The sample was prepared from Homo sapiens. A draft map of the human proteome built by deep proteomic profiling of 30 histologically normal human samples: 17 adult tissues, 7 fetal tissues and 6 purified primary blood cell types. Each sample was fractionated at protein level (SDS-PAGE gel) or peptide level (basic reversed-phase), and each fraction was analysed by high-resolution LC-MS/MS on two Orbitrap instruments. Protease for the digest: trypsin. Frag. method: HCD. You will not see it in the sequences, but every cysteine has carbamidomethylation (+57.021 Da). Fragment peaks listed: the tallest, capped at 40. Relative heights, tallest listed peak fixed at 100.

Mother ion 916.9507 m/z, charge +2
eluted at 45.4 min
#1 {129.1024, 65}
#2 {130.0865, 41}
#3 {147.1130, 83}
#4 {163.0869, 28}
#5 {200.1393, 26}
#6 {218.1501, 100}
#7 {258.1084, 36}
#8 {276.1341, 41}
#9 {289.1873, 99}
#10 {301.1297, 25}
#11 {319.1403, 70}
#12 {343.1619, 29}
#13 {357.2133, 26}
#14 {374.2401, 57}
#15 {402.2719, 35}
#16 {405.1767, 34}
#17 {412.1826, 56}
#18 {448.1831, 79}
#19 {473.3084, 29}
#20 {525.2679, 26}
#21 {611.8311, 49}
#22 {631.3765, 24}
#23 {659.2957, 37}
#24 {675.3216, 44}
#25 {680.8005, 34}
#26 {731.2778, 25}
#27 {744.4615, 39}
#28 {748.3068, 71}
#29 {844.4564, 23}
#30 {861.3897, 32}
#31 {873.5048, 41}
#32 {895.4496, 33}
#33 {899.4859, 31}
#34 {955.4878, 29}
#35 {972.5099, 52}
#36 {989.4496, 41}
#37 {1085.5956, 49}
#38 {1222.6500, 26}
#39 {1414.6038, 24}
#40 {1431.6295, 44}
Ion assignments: y1-18 129.1024, y1-17 130.0865, y1 147.1130, a1 163.0869, y2-18 200.1393, y2 218.1501, int QE 258.1084, y3 289.1873, b2-18 301.1297, b2 319.1403, y4 402.2719, b3 448.1831, y5 473.3084, y11^2+ 611.8311, b10^2+ 680.8005, b5-17 731.2778, b5 748.3068, y8 844.4564, b6 861.3897, y9-17 955.4878, y9 972.5099, b7 989.4496, y10 1085.5956, y11 1222.6500, b11-17 1414.6038, b11 1431.6295
Best candidate: [+43.0058]-FQEYHIQQNEALAAK
How sure: 99%
Modifications: carbamylation on the N-terminus; Monoisotopic mass: 1831.8853 Da; Error: +0.8 ppm; Bonds covered: 11 of 14; From protein: Mitochondrial import inner membrane translocase subunit Tim9 (TIMM9, Q9Y5J7); Taxon: Homo sapiens